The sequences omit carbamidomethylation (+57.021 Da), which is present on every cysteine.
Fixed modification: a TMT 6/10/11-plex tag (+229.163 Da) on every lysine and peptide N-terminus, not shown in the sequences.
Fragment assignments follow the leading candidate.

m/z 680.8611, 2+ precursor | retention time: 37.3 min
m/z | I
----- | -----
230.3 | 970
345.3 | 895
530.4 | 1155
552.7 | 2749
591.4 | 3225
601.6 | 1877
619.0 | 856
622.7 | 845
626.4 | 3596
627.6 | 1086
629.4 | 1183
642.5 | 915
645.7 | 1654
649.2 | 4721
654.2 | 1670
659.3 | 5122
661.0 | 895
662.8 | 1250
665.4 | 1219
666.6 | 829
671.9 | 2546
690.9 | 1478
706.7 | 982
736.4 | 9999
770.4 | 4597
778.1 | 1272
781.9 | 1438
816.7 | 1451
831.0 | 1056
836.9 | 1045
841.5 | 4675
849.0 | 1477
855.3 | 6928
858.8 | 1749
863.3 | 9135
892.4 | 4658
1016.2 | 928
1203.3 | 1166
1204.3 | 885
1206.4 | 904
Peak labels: 591.4 -> y4; 345.3 -> b1; 770.4 -> b4; 671.9 -> parent-H2O++
Match: DFYDSAGK
How sure: fairly high
Not ruled out: none in contention
PTMs: only the fixed ones
Molecular formula: C56[13C]8H95N11[15N]2O19
Theoretical neutral mass: 1359.7076 Da
Mass error: +0.0 ppm
Intensity explained: 12%
Cleavages seen: 2 of 7
Observed mass: 1359.708 Da

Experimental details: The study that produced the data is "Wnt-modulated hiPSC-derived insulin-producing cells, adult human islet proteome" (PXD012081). Source organism: Homo sapiens. Experimental condition: run type: fraction series; material: hiPSC-derived pancreatic endocrine cells and adult pancreatic islets (mixed in TMT pool); extract: basic pH reversed-phase peptide fraction. The peptides come from proteins digested with trypsin. MS2 spectra: CID, acquired on Orbitrap Fusion. Low-resolution MS/MS; allow 0.5 m/z on fragment masses.